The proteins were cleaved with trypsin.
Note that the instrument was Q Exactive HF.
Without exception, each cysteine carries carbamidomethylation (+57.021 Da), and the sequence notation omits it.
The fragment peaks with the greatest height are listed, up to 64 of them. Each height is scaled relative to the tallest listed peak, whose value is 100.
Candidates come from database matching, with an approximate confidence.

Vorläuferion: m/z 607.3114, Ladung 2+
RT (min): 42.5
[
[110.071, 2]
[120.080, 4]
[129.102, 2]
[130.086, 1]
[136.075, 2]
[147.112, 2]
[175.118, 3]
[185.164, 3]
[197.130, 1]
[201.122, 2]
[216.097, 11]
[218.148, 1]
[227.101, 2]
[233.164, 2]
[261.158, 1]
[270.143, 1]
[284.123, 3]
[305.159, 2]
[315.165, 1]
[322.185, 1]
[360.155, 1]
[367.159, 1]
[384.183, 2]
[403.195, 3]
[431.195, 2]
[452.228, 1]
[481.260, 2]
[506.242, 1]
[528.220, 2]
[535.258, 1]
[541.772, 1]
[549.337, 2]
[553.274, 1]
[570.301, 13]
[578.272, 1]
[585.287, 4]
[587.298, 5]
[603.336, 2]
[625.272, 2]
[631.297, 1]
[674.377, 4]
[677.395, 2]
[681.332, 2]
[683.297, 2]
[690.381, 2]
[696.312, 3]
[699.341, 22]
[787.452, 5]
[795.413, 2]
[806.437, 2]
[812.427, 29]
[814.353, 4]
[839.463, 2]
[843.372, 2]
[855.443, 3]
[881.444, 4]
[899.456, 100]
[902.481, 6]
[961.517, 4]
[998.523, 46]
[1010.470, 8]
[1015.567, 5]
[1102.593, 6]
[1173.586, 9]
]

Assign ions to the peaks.
175.12 [y1]; 322.19 [y2]; 570.30 [y4]; 699.34 [y5]; 812.43 [y6]; 899.46 [y7]; 998.52 [y8]; 216.10 [b2]; 315.17 [b3]; 305.16 [y2-NH3]; 452.23 [y3-NH3]; 553.27 [y4-NH3]; 681.33 [y5-H2O]; 881.44 [y7-H2O]; 384.18 [b4-H2O]; 201.12 [internal SI]; 120.08 [immonium F]

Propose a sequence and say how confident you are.
TNVSIETFFR - 99%

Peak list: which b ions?
b2 and b3.

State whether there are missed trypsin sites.
No, none.

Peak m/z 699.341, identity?
For m/z 699.341, the assignment is y5: the last 5 residues (ETFFR), charge 1+.